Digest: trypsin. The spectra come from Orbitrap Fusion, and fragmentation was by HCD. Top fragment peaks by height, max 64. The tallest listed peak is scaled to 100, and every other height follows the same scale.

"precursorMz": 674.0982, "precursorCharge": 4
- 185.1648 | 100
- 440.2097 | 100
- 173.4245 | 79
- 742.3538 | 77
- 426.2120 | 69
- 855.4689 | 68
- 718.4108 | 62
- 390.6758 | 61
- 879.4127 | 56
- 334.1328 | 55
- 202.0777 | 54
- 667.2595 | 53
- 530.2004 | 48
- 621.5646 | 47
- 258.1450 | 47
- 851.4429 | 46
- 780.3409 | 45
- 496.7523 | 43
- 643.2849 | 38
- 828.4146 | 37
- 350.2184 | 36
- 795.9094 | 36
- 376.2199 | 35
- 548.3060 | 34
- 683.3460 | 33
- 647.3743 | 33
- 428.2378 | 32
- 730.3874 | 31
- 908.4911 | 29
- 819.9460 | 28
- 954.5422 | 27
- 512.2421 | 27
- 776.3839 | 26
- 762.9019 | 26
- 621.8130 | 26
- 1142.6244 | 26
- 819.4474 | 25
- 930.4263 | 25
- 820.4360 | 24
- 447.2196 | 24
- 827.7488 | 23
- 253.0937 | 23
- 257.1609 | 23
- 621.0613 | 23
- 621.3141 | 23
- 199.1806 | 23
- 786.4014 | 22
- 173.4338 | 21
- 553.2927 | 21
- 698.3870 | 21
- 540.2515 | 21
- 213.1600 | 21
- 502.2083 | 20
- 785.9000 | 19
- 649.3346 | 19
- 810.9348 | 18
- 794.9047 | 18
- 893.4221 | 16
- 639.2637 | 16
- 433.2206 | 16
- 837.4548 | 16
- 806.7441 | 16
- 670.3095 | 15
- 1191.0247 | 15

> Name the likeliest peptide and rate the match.
  VIHDNYHIIEGLM[Oxidation]STVHAVTATQK	99%

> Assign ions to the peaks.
{"376.2199": "y3", "548.3060": "y5", "647.3743": "y6", "718.4108": "y7", "855.4689": "y8", "428.2378": "y8 2+", "954.5422": "y9", "1142.6244": "y11", "730.3874": "y14 2+", "794.9047": "y15 2+", "851.4429": "y16 2+", "827.7488": "y22 3+", "621.0613": "y22 4+", "649.3346": "y23 4+", "213.1600": "b2", "350.2184": "b3", "742.3538": "b6", "879.4127": "b7", "440.2097": "b7 2+", "496.7523": "b8 2+", "553.2927": "b9 2+", "776.3839": "b13 2+", "257.1609": "y2-H2O", "258.1450": "y2-NH3", "837.4548": "y8-H2O", "698.3870": "y14-CH4SO 2+", "762.9019": "y15-CH4SO 2+", "785.9000": "y15-H2O 2+", "819.4474": "y16-CH4SO 2+", "185.1648": "a2", "253.0937": "int HD", "530.2004": "int HDNY", "621.3141": "y22 4+ isotope", "621.5646": "y22 4+ 2nd isotope", "621.8130": "y22 4+ 3rd isotope", "786.4014": "y15-H2O 2+ isotope", "819.9460": "y16-CH4SO 2+ isotope"}